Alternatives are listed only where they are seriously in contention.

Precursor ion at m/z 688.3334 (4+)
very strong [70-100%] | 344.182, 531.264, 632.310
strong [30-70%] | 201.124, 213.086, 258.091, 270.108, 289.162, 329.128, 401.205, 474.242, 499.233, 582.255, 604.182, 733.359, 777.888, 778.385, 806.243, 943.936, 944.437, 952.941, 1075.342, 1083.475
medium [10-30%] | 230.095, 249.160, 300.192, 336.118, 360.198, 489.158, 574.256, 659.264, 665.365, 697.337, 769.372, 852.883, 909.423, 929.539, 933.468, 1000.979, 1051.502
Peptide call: SLVVHEGMDDLGAGGHELSLTTGNAGGR
Assignment confidence: 0.99
Not ruled out: none found
Modifications: none
Elemental formula: C113H184N36O42S
Precursor mass error: -1.6 ppm
Explained intensity: 52%
Cleavages seen: 14 of 27
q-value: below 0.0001
Protein: Superoxide dismutase [Cu-Zn] (NEMVEDRAFT_v1g234825, A7S2P3)
Protein positions: 117-144
Protein's organism: Nematostella vectensis
Stretches of unproven order: S1-L2, V4-E6, G7-D10, G12-E17, G26-R28
Matched peaks:
  289.162 y3 +GGR
  360.198 y4 +A
  474.242 y5 +N
  531.264 y6 +G
  632.310 y7 +T
  733.359 y8 +T
  933.468 y10 +SL
  777.888 y17^2+
  201.124 b2 +SL
  300.192 b3 +V
  665.365 b6 +VHE
  1083.475 b10
  852.883 b17^2+
  909.423 b18^2+ +L
  952.941 b19^2+ +S
  769.372 y17-17^2+
  943.936 b19-18^2+
  778.385 y17^2+ isotope
  944.437 b19-18^2+ isotope

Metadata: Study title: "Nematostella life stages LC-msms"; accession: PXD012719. Origin (species): Nematostella vectensis. Protein digestion was performed with trypsin. Instrument = Q Exactive; fragmentation = HCD.